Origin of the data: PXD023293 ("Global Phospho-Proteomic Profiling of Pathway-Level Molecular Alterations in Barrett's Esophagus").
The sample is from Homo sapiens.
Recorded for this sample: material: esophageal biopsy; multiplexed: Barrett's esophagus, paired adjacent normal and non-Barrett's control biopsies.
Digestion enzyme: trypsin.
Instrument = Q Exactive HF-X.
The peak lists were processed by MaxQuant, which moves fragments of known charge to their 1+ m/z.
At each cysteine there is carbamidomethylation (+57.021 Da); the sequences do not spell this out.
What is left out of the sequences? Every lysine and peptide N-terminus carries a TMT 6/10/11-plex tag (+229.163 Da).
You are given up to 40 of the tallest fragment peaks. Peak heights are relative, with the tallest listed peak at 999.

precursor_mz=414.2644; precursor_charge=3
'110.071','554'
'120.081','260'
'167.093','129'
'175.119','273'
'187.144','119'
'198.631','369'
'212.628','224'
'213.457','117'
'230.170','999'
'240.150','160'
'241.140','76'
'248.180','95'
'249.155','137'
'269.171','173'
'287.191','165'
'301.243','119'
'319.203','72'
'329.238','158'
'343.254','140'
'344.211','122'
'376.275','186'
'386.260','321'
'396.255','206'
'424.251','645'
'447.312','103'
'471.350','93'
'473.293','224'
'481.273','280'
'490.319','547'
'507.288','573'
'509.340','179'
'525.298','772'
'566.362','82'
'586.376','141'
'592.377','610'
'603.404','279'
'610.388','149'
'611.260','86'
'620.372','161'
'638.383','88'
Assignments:
230.17 → tag ion
525.30 → b3
424.25 → b2
507.29 → b3-H2O
110.07 → Imm-H
490.32 → y2
603.40 → y3
473.29 → y2-NH3
212.63 → b2^2
396.26 → a2
287.19 → b1
620.37 → b4-H2O
610.39 → a4
586.38 → y3-NH3
471.35 → internal-IK
638.38 → b4
Leading candidate: GHTLIKN
Chance of being right: 0.95
Formula: C50[13C]8H99N13[15N]2O14
Calculated monoisotopic mass: 1239.7705 Da
Share of listed intensity explained: 57%
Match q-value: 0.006
Taxon: Homo sapiens
Measured neutral mass: 1239.771 Da